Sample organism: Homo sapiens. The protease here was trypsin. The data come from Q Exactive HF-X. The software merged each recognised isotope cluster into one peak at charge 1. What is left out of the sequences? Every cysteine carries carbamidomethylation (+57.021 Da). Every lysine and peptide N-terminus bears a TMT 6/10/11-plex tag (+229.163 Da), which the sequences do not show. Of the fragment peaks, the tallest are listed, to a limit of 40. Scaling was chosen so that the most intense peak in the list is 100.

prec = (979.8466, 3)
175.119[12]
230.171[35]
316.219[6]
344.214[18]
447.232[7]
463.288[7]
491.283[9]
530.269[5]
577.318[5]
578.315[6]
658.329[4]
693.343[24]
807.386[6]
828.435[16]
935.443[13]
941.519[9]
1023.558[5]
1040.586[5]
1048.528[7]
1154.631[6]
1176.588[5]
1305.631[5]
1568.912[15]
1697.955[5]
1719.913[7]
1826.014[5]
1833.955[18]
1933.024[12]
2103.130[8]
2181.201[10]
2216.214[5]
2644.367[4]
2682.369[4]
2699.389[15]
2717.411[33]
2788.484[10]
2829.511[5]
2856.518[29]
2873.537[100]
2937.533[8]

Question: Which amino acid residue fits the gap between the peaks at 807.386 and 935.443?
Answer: The gap is 128.057, which matches glutamine (Q), residue mass 128.059.

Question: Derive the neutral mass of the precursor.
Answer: Applying (m/z − 1.00728) × 3 yields 2936.518 Da.

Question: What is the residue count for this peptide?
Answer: 22 residues long.

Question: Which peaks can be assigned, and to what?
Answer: y1 (175.119); y4 (447.232); b1 (344.214); b2 (491.283); b3 (578.315); b4 (693.343); b5 (807.386); b6 (935.443); b7 (1048.528); b8 (1176.588); b9 (1305.631); b11 (1719.913); b12 (1833.955); b13 (1933.024); b14^2 (1023.558); b15 (2103.130); b16 (2216.214); y5-CH4SO (530.269); y6-CH4SO (658.329); y8-CH4SO (828.435); y9-CH4SO (941.519); y10-CH4SO (1040.586); y11-CH4SO (1154.631); y13-CH4SO (1568.912); y14-CH4SO (1697.955); y15-CH4SO (1826.014); y18-CH4SO (2181.201); a1 (316.219); a2 (463.288); prec (2937.533); intact tag (230.171)

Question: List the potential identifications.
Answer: NFSDNQLQEGKNVIGLQM[Oxidation]GTNR 0.99

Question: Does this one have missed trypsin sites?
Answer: 1 missed, following K11.

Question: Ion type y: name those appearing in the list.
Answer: y1 and y4.